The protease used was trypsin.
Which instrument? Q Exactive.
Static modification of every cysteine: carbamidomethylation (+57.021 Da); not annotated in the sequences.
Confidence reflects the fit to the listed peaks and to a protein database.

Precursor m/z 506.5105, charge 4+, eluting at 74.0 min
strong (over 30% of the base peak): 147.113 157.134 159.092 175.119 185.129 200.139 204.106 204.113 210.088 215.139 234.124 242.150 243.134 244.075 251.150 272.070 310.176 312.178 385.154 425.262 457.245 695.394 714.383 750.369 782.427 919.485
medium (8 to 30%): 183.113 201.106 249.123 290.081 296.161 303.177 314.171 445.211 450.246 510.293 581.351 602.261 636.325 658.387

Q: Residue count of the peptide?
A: Length: 17 residues.

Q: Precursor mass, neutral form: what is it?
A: Applying (m/z − 1.00728) × 4 yields 2022.013 Da.

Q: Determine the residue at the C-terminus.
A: Arginine, written R.

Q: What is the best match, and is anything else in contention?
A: {"ECLQALEFLHSNGVIHR": 0.99}

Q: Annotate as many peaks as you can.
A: 175.119 -> y(1) | 312.178 -> y(2) | 425.262 -> y(3) | 581.351 -> y(5) | 695.394 -> y(6) | 782.427 -> y(7) | 919.485 -> y(8) | 290.081 -> b(2) | 602.261 -> b(5) | 272.070 -> b(2)-H2O | 385.154 -> b(3)-H2O | 296.161 -> internal ALE-H2O | 314.171 -> internal ALE

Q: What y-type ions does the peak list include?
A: y1, y2, y3, y5, y6, y7 and y8.

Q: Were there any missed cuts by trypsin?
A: Missed sites: 0.